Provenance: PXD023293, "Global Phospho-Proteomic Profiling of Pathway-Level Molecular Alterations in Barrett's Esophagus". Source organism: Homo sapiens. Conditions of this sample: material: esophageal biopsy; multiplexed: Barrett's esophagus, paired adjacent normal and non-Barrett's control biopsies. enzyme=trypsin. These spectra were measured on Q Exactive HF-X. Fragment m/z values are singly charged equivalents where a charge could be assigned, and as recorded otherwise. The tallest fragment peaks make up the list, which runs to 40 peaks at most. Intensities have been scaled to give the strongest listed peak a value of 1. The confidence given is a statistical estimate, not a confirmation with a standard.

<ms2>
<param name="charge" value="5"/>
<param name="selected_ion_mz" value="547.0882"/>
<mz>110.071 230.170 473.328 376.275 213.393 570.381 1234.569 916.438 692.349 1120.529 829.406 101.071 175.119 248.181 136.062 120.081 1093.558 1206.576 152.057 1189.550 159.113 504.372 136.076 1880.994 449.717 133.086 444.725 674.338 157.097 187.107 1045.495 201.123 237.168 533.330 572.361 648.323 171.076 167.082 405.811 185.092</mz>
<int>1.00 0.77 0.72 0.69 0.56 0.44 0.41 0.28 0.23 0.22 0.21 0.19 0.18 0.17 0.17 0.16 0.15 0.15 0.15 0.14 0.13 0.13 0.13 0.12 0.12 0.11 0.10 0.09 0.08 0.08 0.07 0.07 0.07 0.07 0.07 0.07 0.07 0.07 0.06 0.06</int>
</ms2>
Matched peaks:
* 376.275 = y_1
* 473.328 = y_2
* 237.168 = y_2^2+
* 570.381 = y_3
* 692.349 = b_4
* 829.406 = b_5
* 916.438 = b_6
* 1120.529 = b_8
* 1234.569 = b_9
* 674.338 = b_4-H2O
* 449.717 = b_6-H2O^2+
* 1045.495 = b_7-H2O
* 1206.576 = a_9
* 157.097 = internal PS-CO
* 159.113 = internal SV-CO
* 167.082 = internal PS-H2O
* 185.092 = internal PS
* 187.107 = internal SV
* 201.123 = internal SI
* 101.071 = imm Q
* 110.071 = imm H
* 120.081 = imm F
* 230.170 = intact tag
Likeliest peptide: (tmt)-METTHSFGNPSISVSTQQPPK(tmt)
Probability correct: 90%
Also possible: none
Elemental formula: C113[13C]8H193N29[15N]2O38S
Precursor mass error: -0.2 ppm
Matched intensity: 72%
Protein match: Lipoma-preferred partner (LPP, Q93052)
Protein positions: 23-43
Organism: Homo sapiens
Residues the ladder does not order: M1-T4, F7-G8, P10-Q18